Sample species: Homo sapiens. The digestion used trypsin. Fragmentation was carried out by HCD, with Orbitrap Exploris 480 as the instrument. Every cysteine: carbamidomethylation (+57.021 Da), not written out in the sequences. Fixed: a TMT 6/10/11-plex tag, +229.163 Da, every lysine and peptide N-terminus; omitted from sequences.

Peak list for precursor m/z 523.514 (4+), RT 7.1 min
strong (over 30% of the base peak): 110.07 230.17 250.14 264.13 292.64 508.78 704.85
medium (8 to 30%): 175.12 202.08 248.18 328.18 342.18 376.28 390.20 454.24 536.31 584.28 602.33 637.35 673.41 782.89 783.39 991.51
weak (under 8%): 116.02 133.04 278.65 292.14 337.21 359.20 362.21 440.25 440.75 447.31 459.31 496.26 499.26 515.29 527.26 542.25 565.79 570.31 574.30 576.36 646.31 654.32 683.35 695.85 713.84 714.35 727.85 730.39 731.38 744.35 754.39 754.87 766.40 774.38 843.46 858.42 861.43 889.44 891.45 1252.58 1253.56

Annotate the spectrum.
[(376.28, "y1"), (536.31, "y2"), (637.35, "y3"), (766.40, "y4"), (991.51, "y6"), (496.26, "y6^2"), (574.30, "y7^2"), (654.32, "y8^2"), (704.85, "y9^2"), (754.39, "y10^2"), (782.89, "y11^2"), (390.20, "b1"), (527.26, "b2"), (264.13, "b2^2"), (584.28, "b3"), (292.64, "b3^2"), (683.35, "b4"), (342.18, "b4^2"), (727.85, "b10^2"), (565.79, "y7-NH3^2"), (695.85, "y9-H2O^2"), (774.38, "y11-NH3^2"), (542.25, "b7-NH3^2"), (362.21, "a1"), (499.26, "a2"), (110.07, "imm(H)"), (133.04, "imm(C(cam))"), (230.17, "tag ion"), (783.39, "y11^2+i")]

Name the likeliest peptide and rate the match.
CHGVTCRPQETCK
Reliability: 99%
Next best: n/a

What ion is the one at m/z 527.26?
The identity of the m/z 527.26 peak is b2: the first 2 residues (CH), charge 1+.